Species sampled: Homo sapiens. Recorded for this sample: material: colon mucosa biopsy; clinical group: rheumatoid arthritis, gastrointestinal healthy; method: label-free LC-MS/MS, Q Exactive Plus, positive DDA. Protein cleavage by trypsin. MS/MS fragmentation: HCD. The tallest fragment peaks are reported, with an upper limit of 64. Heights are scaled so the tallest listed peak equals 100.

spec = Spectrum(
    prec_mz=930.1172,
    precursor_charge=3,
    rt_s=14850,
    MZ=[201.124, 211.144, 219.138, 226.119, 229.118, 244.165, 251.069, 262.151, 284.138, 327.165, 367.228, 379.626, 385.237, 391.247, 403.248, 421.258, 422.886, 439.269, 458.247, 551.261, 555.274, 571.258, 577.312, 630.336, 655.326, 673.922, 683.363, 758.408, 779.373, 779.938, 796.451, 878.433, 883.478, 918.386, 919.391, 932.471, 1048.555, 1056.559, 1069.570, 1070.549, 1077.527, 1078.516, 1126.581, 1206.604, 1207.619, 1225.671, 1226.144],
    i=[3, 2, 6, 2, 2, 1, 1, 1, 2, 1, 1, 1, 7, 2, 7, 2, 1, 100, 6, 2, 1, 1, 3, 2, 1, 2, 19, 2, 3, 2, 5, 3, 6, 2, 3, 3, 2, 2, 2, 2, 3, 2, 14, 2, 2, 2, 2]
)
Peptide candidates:
#1 FADTPIYN[+0.9840]DEADPLVGWSLPQPWR [65%]
#2 FADTPIYNDEADPLVGWSLPQPWR isolated at M+1 [25%]
Deamidation and a 13C precursor both add about 1 Da.
Source protein: Alpha-L-iduronidase (IDUA, P35475)
Precursor neutral mass: 2787.330 Da
Peaks accounted for for the leading candidate:
- y3, 458.247
- y9-NH3^2, 555.274
- y5, 683.363
- y6, 796.451
- y7, 883.478
- y8, 1069.570
- y9, 1126.581
- y10-H2O, 1207.619
- y10, 1225.671